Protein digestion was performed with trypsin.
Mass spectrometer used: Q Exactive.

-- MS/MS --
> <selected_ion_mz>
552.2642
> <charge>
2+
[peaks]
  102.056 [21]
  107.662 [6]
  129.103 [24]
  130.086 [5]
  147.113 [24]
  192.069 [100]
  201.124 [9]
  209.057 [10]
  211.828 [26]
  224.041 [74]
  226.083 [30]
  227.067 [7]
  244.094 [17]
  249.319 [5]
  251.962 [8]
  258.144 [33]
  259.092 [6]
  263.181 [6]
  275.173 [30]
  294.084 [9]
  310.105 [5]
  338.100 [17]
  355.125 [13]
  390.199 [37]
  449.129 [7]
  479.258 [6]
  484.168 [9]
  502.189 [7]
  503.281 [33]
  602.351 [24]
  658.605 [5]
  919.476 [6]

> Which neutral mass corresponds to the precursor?
1102.514 Da = 2 × (m/z − 1.00728).

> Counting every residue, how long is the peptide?
It has 9 residues.

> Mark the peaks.
147.113 y1 +K, 275.173 y2 +Q, 390.199 y3 +D, 503.281 y4 +I, 602.351 y5 +V, 244.094 b2 +EN, 129.103 y1-18, 130.086 y1-17, 258.144 y2-17, 226.083 b2-18, 227.067 b2-17, 355.125 b3-18, 484.168 b4-18, 102.056 a1, 259.092 int. EE

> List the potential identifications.
ENEEVIDQK
Confidence in the match: 99%

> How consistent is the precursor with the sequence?
Referenced to the computed m/z of 552.2644, the error is -0.3 ppm.